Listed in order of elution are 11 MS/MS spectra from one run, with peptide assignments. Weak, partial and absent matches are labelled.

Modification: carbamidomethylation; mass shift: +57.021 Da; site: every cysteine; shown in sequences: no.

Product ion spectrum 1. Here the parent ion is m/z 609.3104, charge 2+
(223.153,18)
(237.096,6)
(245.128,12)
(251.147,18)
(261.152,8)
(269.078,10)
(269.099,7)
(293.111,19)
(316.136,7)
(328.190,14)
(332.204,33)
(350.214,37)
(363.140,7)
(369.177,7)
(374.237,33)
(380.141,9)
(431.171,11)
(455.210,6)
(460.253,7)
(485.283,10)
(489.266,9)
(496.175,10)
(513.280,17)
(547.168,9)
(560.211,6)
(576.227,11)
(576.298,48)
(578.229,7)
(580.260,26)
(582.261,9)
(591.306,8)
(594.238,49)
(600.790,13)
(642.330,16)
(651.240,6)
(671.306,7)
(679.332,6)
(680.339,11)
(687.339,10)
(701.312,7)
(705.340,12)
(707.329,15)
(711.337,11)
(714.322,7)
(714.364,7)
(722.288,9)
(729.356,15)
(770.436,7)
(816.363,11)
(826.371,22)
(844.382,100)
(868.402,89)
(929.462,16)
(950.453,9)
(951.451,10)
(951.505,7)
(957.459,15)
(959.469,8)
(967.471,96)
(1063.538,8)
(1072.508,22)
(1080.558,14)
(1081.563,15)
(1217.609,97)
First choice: HLVYESDLNK [0.99]
Peak annotations:
y2 261.152
y3 374.237
y4 489.266
y5 576.298
y6 705.340
y7 868.402
y8 967.471
y9 1080.558
b2 251.147
b3 350.214
b4 513.280
b5 642.330
b6 729.356
b7 844.382
b8 957.459
y8-17 950.453
y9-17 1063.538
b3-18 332.204
b6-18 711.337
b7-18 826.371
a2 223.153
a4 485.283
p-17^2 600.790
p 1217.609
internal-YE 293.111
y8-17 iso1 951.451
y9 iso1 1081.563

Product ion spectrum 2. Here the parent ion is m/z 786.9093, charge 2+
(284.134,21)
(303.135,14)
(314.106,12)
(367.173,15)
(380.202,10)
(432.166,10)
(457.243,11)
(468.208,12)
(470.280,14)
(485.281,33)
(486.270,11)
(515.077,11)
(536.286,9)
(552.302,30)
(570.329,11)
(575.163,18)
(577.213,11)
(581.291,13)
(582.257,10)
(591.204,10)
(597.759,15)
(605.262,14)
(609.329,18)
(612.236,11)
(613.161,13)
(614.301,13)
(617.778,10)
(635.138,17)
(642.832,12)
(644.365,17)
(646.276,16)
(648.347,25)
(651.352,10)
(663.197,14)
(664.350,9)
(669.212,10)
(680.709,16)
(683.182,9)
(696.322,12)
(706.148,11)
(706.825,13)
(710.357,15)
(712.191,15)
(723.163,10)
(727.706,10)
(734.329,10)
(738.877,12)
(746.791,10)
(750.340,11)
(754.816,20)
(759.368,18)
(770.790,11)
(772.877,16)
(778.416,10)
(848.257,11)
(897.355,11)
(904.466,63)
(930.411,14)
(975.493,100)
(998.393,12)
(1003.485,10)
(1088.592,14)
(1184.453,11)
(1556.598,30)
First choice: EVQQIAQQYPNVR [0.90]
Peak annotations:
y4 485.281
y5 648.347
y7 904.466
y8 975.493
y9 1088.592
y6-17 759.368
y9-17^2 536.286
y11-17^2 664.350
b4-17 468.208
b5-17 581.291
b6-18 651.352

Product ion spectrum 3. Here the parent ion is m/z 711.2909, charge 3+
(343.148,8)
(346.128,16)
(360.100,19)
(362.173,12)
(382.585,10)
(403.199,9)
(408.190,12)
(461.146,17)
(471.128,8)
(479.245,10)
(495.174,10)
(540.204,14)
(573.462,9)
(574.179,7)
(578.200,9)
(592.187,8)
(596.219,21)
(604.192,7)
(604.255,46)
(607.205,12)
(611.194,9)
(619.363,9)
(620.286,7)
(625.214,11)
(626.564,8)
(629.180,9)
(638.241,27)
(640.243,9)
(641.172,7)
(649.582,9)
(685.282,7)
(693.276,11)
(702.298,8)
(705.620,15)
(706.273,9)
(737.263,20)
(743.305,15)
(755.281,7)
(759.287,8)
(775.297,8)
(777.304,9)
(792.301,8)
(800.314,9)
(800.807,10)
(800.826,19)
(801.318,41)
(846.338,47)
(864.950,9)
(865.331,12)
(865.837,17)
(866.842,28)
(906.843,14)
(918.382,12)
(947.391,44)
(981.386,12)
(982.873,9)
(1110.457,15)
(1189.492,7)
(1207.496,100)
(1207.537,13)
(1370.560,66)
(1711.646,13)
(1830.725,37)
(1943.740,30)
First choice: GIMTEDDYPYTAHDDTCK [0.99]
Peak annotations:
y3 408.190
y5 638.241
y6 775.297
y7 846.338
y8 947.391
y9 1110.457
y10 1207.496
y10^2 604.255
y11 1370.560
y12^2 743.305
y13^2 800.807
y14^2 865.331
y15 1830.725
y16^2 981.386
b4 403.199
y10-18 1189.492
y13-17^2 792.301
y14-18 1711.646
y15-18^2 906.843
y16-18 1943.740
p-17^3 705.620
internal-EDD 360.100
internal-TEDD 461.146
y14^2 iso1 865.837

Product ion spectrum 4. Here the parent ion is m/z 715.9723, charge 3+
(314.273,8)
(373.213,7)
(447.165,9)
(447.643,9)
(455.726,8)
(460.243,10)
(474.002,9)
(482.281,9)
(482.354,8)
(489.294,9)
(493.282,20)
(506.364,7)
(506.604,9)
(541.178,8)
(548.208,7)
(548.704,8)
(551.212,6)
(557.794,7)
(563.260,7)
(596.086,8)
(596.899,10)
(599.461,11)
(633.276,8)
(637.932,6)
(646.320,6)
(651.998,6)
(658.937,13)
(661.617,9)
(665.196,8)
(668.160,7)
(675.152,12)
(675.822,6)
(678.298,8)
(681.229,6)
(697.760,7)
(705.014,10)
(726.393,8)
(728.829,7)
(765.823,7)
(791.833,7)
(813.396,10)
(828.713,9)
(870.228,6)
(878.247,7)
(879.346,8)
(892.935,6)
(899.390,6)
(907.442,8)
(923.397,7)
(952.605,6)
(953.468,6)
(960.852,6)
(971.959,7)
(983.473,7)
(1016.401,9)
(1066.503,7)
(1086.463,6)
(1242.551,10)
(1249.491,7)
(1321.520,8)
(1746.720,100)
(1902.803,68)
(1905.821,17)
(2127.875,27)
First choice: GWGVTDCQHAEDAGVVCER [0.90]
Peak annotations:
y4 563.260
y11 1242.551
y13^2 765.823
y15 1746.720
y16^2 923.397
y17 1902.803
y3-17 447.165
internal-DCQH 541.178

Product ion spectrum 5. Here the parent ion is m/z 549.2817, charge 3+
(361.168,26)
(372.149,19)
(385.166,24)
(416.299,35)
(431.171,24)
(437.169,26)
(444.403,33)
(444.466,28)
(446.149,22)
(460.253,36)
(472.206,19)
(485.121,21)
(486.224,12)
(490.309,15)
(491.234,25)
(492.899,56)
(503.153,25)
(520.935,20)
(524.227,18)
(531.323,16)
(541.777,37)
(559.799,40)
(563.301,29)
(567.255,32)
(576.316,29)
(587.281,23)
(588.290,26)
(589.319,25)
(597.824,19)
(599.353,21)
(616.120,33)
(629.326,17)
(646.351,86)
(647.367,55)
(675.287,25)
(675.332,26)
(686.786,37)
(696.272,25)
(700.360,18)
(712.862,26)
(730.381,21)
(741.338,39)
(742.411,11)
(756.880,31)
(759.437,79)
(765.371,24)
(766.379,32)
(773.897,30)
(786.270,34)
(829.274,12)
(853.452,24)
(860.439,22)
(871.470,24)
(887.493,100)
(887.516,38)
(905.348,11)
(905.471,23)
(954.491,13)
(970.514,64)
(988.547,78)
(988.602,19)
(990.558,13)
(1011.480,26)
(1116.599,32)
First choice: VSDDLQTQLDDLRK [0.99]
Peak annotations:
y3 416.299
y4 531.323
y5 646.351
y6 759.437
y7 887.493
y8 988.547
y9 1116.599
y12^2 730.381
y13^2 773.897
y5-17 629.326
y6-17 742.411
y8-18 970.514
y13-17^2 765.371
b7-18 741.338
internal-DDLQ 472.206

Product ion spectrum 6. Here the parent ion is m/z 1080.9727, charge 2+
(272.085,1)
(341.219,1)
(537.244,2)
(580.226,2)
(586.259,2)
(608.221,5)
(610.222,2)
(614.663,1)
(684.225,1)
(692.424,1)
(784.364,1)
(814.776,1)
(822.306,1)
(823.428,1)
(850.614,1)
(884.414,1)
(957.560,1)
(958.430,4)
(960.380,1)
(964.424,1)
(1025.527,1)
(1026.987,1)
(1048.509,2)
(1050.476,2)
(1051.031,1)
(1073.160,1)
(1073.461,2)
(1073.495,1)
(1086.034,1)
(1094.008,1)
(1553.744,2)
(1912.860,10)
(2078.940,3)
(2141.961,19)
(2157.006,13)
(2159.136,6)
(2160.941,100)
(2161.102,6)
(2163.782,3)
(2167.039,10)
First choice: M(+15.99)TPMMPDSIEANEDIEPPK [0.45]; else MTPM(+15.99)MPDSIEANEDIEPPK [0.05]; else MTPMM(+15.99)PDSIEANEDIEPPK [0.05]; else something unlisted [0.45]
Positional isomers that this scan does not fully resolve.
Peak annotations, assuming the first:
y3 341.219
y14 1553.744
y17 1912.860
b5 608.221
a5 580.226
p 2160.941

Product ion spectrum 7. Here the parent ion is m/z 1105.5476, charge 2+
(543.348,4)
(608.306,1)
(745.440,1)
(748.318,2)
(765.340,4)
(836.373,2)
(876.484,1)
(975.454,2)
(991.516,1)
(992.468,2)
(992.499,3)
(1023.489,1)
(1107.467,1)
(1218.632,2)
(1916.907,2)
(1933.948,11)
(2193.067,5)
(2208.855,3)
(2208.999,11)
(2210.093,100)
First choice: YITGSNEAGVNIDMTTPVTVK [0.90]
Peak annotations:
y5 543.348
y7 745.440
y8 876.484
y9 991.516
y11 1218.632
y19 1933.948
b7 765.340
b8 836.373
b10 992.468
y19-17 1916.907
b7-17 748.318
p 2210.093

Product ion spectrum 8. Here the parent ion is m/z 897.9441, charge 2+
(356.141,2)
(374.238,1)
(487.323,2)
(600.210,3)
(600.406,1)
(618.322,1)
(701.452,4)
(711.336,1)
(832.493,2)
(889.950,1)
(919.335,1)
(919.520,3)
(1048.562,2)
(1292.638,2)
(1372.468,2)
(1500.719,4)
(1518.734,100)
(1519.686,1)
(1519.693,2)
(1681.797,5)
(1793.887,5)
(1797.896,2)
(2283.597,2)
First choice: LYPEEDESMTILNIK [0.99]
Peak annotations:
y3 374.238
y4 487.323
y5 600.406
y6 701.452
y7 832.493
y8 919.520
y9 1048.562
y11 1292.638
y12^2 711.336
y13 1518.734
y14 1681.797
y13-18 1500.719
internal-PEEDE 600.210

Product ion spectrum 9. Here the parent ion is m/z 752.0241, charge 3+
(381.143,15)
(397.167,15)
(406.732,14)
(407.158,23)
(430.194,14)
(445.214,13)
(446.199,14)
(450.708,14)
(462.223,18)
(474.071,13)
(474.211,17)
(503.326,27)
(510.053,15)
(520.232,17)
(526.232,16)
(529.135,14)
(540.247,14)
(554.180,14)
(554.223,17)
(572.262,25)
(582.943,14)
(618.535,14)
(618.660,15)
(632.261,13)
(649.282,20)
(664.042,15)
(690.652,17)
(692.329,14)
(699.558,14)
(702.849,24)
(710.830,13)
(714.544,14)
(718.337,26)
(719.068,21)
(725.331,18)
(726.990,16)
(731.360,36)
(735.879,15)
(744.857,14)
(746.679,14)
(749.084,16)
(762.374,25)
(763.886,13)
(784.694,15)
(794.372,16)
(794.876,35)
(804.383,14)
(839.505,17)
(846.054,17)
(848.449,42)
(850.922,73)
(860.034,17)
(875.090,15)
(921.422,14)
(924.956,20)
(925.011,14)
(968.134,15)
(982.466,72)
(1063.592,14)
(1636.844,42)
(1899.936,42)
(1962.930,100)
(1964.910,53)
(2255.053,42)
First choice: YQDFLGEEYM(+15.99)IAM(+15.99)QSLRK [0.90]
Peak annotations:
y4 503.326
y13^2 794.372
y14^2 850.922
y16 1962.930
b3 407.158
b4 554.223
y11-18^2 692.329
y13-64^2 762.374
y14-64 1636.844
a4 526.232

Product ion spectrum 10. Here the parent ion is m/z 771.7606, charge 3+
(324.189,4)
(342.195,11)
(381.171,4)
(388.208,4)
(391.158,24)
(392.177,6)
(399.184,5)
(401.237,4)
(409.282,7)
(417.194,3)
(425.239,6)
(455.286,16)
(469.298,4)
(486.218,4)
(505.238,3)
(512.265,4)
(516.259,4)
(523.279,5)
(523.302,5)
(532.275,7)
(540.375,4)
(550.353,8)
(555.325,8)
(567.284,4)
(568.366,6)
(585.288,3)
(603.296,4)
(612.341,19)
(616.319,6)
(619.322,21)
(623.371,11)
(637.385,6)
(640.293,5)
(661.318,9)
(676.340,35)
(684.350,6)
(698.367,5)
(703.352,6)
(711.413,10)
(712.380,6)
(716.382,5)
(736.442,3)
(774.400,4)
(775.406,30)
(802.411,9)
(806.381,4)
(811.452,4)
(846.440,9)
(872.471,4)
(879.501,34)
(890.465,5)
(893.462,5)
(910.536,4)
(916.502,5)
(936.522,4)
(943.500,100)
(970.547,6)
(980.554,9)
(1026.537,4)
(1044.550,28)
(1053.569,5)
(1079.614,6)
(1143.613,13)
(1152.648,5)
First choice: ELVLLSVTDTVVTPAVGPM(+15.99)ISR [0.90]
Peak annotations:
y5 619.322
y6 676.340
y7 775.406
y7^2 388.208
y8 846.440
y9 943.500
y10 1044.550
y11 1143.613
b4 455.286
b5 568.366
b9 970.547
y4-17 505.238
y5-64 555.325
y6-64 612.341
y7-64 711.413
y9-64 879.501
y10-64 980.554
y10-18 1026.537
y11-64 1079.614
b3-18 324.189
b5-18 550.353
b6-18 637.385
b10-18 1053.569
b11-18 1152.648
a5 540.375
internal-LSVT 401.237
internal-VTDT 417.194

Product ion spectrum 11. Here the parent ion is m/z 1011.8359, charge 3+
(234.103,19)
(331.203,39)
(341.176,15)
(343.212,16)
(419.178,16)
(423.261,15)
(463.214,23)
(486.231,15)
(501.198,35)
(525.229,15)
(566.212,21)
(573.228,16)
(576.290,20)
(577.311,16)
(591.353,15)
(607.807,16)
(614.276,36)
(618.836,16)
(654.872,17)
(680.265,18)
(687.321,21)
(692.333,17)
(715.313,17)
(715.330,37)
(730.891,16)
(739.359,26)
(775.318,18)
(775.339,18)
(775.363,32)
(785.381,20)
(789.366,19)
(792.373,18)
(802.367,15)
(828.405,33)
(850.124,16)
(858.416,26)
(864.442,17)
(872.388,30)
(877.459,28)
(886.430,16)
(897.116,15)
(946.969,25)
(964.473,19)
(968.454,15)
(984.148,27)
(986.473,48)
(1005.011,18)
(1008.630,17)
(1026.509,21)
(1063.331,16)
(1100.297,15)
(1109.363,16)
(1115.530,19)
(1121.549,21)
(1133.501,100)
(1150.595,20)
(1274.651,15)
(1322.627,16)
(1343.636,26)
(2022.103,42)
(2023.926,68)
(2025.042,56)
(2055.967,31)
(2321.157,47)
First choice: SAPTVACWLM(+15.99)PLQSALQGELADFTVAQL [0.60]; else something unlisted [0.40]
Peak annotations:
y3 331.203
y8 864.442
b7 687.321
b9 986.473
b10 1133.501
b12 1343.636
y12-17 1274.651
b9-18 968.454

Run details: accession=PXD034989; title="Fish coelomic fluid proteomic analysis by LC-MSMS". Enzyme used for proteolysis: trypsin. Instrument of acquisition: timsTOF Pro.